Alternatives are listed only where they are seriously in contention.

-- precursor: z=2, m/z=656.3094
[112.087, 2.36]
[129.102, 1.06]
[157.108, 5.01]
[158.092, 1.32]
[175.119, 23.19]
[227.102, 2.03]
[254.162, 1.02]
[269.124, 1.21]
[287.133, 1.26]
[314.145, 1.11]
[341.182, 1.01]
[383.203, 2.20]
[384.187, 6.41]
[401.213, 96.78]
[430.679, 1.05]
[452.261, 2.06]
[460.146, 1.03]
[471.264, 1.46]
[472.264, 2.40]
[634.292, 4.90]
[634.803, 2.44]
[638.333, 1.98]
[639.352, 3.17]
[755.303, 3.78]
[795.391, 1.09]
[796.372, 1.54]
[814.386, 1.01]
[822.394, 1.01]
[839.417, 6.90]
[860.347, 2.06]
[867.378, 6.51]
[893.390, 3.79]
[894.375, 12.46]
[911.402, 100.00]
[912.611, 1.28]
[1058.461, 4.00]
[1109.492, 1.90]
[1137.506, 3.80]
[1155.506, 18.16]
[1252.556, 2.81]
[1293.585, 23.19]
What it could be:
* RPPTPC[Carbamidomethyl]SDPER (99%)
Modified residues: carbamidomethylation on C6
Elemental formula: C53H86N18O19S
Mass error: +0.4 ppm
Intensity explained: 81%
Backbone bonds with an ion: 6 of 10
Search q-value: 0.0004
Observed mass: 1310.604 Da
Residues the ladder does not order: P3-T4, P5-S7, P9-E10
What each peak is:
[112.087, 2.36] <imm R-NH3>
[129.102, 1.06] <n/a>
[157.108, 5.01] <y1-H2O>
[158.092, 1.32] <y1-NH3>
[175.119, 23.19] <y1>
[227.102, 2.03] <internal PE>
[254.162, 1.02] <b2>
[269.124, 1.21] <n/a>
[287.133, 1.26] <y2-NH3>
[314.145, 1.11] <n/a>
[341.182, 1.01] <n/a>
[383.203, 2.20] <y3-H2O>
[384.187, 6.41] <y3-NH3>
[401.213, 96.78] <y3>
[430.679, 1.05] <y7++>
[452.261, 2.06] <b4>
[460.146, 1.03] <internal PC[Carbamidomethyl]SD>
[471.264, 1.46] <n/a>
[472.264, 2.40] <n/a>
[634.292, 4.90] <n/a>
[634.803, 2.44] <n/a>
[638.333, 1.98] <n/a>
[639.352, 3.17] <n/a>
[755.303, 3.78] <n/a>
[795.391, 1.09] <n/a>
[796.372, 1.54] <b7>
[814.386, 1.01] <n/a>
[822.394, 1.01] <n/a>
[839.417, 6.90] <n/a>
[860.347, 2.06] <y7>
[867.378, 6.51] <n/a>
[893.390, 3.79] <b8-H2O>
[894.375, 12.46] <b8-NH3>
[911.402, 100.00] <b8>
[912.611, 1.28] <n/a>
[1058.461, 4.00] <y9>
[1109.492, 1.90] <n/a>
[1137.506, 3.80] <b10>
[1155.506, 18.16] <y10>
[1252.556, 2.81] <n/a>
[1293.585, 23.19] <n/a>

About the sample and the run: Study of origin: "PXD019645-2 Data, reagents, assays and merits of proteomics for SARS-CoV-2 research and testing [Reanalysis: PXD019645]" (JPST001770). The digesting enzyme was trypsin. Analysis was carried out on Orbitrap Fusion Lumos.